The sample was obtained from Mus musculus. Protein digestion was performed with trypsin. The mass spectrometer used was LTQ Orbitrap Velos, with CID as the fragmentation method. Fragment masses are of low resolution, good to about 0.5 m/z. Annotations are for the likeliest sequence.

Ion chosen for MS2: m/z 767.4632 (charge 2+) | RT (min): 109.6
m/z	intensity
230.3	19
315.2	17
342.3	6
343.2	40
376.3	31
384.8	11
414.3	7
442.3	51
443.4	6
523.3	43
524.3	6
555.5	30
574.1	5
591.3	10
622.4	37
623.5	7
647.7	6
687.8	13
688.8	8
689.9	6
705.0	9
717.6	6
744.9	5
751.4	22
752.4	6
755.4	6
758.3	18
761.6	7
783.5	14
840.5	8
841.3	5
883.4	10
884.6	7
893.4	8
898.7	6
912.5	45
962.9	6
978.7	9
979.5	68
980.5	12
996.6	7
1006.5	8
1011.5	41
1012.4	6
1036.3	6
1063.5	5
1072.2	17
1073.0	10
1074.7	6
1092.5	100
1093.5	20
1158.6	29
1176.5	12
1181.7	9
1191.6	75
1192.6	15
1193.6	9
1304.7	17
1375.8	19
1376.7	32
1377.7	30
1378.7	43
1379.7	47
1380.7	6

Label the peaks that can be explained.
1092.5	y6
1191.6	y7
979.5	y5
442.3	b2
912.5	b5
523.3	y2
1011.5	b6
343.2	b1
622.4	y3
376.3	y1
555.5	b3
1158.6	b7
751.4	y4
1093.5	y6 13C
758.3	parent-H2O++
315.2	a1
1192.6	y7 13C
783.5	b4
980.5	y5 13C
623.5	y3 13C
414.3	a2
1074.7	y6-H2O
752.4	y4 13C
755.4	a4
1012.4	b6 13C
443.4	b2 13C
524.3	y2 13C

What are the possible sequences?
1) [+229.1629]-LVLC[+125.0477]EVFK[+229.1629]	99%

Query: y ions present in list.
y1, y2, y3, y4, y5, y6 and y7.

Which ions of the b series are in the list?
b1, b2, b3, b4, b5, b6 and b7.

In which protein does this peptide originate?
Glutamine synthetase (Glul, P15105), residues 96 to 103; it is shared, with other genes numbering 2.

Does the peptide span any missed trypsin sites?
No missed cleavages.